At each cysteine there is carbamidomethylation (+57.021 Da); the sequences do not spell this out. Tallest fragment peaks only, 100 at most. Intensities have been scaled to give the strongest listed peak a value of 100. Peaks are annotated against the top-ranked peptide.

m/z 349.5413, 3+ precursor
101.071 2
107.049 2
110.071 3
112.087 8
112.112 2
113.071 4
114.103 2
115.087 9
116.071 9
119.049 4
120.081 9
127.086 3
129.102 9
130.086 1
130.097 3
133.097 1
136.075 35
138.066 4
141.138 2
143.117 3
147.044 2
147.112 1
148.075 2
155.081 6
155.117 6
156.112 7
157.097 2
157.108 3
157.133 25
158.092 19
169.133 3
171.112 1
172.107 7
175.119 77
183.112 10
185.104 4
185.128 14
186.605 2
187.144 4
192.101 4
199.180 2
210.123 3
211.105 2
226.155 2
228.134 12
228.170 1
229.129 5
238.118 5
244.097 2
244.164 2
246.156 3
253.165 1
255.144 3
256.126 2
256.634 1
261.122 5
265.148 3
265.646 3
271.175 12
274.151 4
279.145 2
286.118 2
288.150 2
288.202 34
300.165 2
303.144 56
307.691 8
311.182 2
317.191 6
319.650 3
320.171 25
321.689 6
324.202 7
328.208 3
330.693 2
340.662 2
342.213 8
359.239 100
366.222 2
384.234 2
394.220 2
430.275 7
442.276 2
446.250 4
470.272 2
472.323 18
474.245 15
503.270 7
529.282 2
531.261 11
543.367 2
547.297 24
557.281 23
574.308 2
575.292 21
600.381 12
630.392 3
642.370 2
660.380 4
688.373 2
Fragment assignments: 175.119 [y1 +R], 246.156 [y2 +A], 359.239 [y3 +L], 472.323 [y4 +L], 185.128 [b2 +LA], 688.373 [b7], 157.108 [y1-18], 158.092 [y1-17], 229.129 [y2-17], 342.213 [y3-17], 157.133 [a2], 244.164 [a3], 112.087 [immonium R-17]
Plausible peptides:
1) LASMATLLAR	strong
Chemical formula: C45H83N13O13S
Matched intensity: 34%
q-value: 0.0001
From protein: 28S rRNA (cytosine-C(5))-methyltransferase (NSUN5, Q96P11)
Protein's organism: Homo sapiens
Precursor neutral mass: 1045.602 Da

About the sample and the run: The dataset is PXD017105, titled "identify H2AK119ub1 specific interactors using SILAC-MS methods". The sample comes from Homo sapiens. The study seeks nuclear proteins that bind specifically to nucleosomes carrying H2A lysine 119 monoubiquitination. Immobilised unmodified H2A or H2AK119ub1 mononucleosomes were incubated with SILAC light or heavy 293T nuclear extracts, and the pull-downs were combined and analysed in forward and label-swapped reverse experiments, each in duplicate. Sample details: strain: HEK293T; material: nuclear extract pull-down; extract: mononucleosome pull-down, in-gel digest; bait: H2AK119ub1 mononucleosome and unmodified H2A mononucleosome mixed. Protease used: trypsin. Recorded with HCD fragmentation (instrument: Q Exactive).